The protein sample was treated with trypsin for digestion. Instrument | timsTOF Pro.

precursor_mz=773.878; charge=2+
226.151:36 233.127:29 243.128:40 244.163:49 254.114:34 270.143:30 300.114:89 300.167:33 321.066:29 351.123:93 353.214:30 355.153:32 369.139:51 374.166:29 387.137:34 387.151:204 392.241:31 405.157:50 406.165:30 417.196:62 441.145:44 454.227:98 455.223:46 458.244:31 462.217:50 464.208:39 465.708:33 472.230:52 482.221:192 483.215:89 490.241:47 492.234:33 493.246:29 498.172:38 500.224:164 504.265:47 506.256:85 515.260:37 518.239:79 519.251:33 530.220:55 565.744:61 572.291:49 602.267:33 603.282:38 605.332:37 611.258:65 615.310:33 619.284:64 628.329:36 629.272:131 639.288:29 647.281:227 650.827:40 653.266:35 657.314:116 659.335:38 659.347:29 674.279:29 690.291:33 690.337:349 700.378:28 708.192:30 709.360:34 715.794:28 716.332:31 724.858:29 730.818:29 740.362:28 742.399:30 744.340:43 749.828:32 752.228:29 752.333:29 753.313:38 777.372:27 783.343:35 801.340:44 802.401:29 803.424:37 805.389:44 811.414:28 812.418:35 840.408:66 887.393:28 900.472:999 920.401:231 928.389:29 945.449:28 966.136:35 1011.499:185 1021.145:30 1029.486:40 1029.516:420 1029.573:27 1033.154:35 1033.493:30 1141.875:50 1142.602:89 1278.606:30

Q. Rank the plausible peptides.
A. ETSSIEPLPSDFPK
ID confidence: very high

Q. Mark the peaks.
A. 900.472: y8, 1029.516: y9, 690.337: y6, 647.281: b6, 387.151: b4-H2O, 1011.499: y9-H2O, 500.224: b5-H2O, 629.272: b6-H2O, 657.314: internal PLPSDF, 1142.602: y10, 300.114: b3-H2O, 506.256: y4, 518.239: b5, 619.284: a6, 417.196: internal SSIE, 405.157: b4, 244.163: y2, 744.340: b7, 803.424: y7, 515.260: y9(2+), 226.151: y2-H2O, 709.360: y13(2+), 615.310: y11(2+)

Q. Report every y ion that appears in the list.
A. y2, y4, y6, y7, y8, y9, y10, y11 and y13.

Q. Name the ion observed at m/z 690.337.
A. The ion at m/z 690.337 is y6, corresponding to the last 6 residues (PSDFPK), charge 1+.

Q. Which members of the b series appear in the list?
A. b4, b5, b6 and b7.